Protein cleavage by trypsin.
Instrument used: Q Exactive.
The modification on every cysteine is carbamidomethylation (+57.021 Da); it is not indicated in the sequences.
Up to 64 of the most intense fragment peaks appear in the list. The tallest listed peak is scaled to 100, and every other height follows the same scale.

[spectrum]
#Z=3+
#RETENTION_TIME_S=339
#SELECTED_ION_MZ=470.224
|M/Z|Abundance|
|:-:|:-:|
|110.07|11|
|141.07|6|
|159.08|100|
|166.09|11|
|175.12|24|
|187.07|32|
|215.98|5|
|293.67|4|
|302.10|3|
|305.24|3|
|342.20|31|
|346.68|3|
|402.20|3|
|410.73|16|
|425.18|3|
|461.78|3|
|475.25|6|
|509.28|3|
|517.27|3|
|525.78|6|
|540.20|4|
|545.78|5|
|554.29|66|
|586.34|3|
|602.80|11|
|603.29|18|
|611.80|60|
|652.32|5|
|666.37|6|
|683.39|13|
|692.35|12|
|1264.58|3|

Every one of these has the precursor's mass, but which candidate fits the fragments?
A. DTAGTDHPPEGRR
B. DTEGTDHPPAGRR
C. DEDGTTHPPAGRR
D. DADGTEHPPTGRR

D
Matches (b and y ions) = 1 for A, 1 for B, 1 for C and 12 for D.

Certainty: 0.99
Peak assignments:
- 110.07: imm. H
- 159.08: a2
- 175.12: y1
- 187.07: b2
- 293.67: y5++
- 302.10: b3
- 342.20: y6++
- 410.73: y7++
- 475.25: y8++
- 509.28: int. PPTGR
- 517.27: y9-NH3++
- 525.78: y9++
- 545.78: y10-NH3++
- 554.29: y10++
- 586.34: y5
- 602.80: y11-H2O++
- 603.29: y11-NH3++
- 611.80: y11++
- 666.37: y6-NH3
- 683.39: y6